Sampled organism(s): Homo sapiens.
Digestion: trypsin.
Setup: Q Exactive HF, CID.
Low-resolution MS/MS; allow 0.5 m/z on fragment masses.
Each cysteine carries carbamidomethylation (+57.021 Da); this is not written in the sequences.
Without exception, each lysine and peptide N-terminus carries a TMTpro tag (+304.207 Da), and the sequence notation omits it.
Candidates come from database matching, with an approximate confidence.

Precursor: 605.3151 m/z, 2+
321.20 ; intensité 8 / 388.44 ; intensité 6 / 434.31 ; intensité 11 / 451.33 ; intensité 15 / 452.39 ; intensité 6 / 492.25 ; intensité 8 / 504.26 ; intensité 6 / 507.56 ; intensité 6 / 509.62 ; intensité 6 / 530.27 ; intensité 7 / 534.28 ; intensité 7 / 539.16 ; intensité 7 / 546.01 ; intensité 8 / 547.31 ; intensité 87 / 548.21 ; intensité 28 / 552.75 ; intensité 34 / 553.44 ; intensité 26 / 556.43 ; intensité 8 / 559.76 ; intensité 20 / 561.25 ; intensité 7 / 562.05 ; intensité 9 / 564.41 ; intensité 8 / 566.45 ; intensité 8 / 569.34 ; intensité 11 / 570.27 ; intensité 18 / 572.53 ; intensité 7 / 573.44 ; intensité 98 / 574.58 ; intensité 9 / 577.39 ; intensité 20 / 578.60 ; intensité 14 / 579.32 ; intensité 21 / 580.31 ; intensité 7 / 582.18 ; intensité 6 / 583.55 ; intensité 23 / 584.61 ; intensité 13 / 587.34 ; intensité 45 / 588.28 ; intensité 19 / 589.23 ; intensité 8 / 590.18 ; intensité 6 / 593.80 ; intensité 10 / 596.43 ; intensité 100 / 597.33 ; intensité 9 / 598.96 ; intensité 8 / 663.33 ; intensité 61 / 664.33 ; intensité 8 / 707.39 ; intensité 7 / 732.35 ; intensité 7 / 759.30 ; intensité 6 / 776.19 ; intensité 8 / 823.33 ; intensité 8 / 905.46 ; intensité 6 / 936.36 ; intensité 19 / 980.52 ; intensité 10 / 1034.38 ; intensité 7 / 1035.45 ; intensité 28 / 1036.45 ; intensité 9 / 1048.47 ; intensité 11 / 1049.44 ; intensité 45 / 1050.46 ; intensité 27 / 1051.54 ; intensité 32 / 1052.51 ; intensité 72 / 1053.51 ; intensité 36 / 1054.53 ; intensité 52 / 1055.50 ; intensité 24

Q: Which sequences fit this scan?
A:
  ENDCIVR [very high, 98%]

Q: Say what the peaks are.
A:
- y(4), 547.31
- y(6), 776.19
- b(1), 434.31
- b(2), 548.21
- b(3), 663.33
- b(4), 823.33
- b(5), 936.36
- b(6), 1035.45
- y(6)-NH3, 759.30
- precursor-H2O++, 596.43
- b(3) M+1, 664.33
- b(6) M+1, 1036.45

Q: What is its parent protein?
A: Partitioning defective 3 homolog (PARD3, Q8TEW0), residues 320 to 326.

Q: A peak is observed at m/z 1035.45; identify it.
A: What appears at m/z 1035.45 is b(6), namely the first 6 residues (ENDCIV), charge 1+.

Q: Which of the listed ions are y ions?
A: y4 and y6.

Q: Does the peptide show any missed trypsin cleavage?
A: No missed sites.